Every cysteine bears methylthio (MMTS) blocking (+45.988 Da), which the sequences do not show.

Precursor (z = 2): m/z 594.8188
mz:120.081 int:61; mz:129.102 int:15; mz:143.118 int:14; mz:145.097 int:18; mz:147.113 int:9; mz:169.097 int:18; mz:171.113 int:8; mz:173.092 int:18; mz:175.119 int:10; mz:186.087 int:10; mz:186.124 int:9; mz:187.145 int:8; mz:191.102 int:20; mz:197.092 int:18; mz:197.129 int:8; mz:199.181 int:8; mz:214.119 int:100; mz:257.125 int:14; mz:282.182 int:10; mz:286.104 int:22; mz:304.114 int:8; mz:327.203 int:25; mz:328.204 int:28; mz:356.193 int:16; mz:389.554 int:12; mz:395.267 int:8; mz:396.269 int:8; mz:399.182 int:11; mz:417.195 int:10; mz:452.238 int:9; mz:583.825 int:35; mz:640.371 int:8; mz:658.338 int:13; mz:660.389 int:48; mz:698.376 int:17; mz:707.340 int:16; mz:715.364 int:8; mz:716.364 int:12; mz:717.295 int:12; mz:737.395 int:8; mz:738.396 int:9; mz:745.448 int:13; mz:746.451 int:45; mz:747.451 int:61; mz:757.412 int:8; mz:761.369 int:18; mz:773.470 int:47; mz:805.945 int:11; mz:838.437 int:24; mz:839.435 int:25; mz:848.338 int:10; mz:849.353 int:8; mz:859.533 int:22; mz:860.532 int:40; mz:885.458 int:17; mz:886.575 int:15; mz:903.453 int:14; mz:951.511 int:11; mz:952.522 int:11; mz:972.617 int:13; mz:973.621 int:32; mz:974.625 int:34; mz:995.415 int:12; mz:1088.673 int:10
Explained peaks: 191.102 y2 +TA | 186.087 b3 +GGA | 257.125 b4 +A | 356.193 b5 +V | 885.458 b10 | 173.092 y2-H2O | 716.364 y7-H2O
Putative IDs:
#1 GGAAVVLEGMLTA [high]
Calculated monoisotopic mass: 1187.6220 Da; Share of listed intensity explained: 9%; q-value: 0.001; Neutral mass: 1187.623 Da

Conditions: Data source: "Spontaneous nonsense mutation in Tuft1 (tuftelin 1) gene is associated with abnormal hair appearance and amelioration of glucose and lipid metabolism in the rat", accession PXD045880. The sample is from Rattus norvegicus. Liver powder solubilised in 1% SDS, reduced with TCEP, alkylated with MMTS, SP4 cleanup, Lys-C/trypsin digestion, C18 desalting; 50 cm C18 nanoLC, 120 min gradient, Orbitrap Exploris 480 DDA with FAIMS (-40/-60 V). Proteins were digested with trypsin. How were the spectra acquired? On Orbitrap Exploris 480, using HCD.